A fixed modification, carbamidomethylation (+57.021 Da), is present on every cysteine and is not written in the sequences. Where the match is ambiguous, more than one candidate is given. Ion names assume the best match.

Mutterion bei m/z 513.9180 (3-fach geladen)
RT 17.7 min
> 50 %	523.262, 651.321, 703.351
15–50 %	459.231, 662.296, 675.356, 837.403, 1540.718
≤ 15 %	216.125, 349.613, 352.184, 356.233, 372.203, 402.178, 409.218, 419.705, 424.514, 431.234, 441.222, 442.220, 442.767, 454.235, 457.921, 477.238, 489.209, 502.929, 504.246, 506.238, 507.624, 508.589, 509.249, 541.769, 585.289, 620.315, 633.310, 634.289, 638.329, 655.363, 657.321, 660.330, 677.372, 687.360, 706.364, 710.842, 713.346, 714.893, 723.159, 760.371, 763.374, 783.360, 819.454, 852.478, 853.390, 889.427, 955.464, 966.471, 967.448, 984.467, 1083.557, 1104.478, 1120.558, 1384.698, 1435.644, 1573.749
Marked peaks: y3 +FSR (409.218); y4 +N (523.262); y5 +Q (651.321); y6 +W (837.403); y7 +F (984.467); b3 +RSQ (372.203); b4 +S (459.231); b6 +PF (703.351); b6²⁺ (352.184); b7 +W (889.427); b8²⁺ +Q (509.249); y4-NH3 (506.238); y5-H2O (633.310); y5-NH3 (634.289); y7-NH3 (967.448); b4-H2O (441.222); a4 (431.234); a6 (675.356)
Putative peptide: RSQSPFWQNFSR
Confidence: 99%
Mods: none | Formula: C69H98N22O19 | Precursor mass error: -3.7 ppm | Neutral mass: 1538.732 Da

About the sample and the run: Taxon: Mus musculus. Sample conditions: extract: BONCAT-labelled protein enrichment (DBCO beads). Enzymatic digestion was performed using trypsin. The experiment used timsTOF Pro as its mass spectrometer.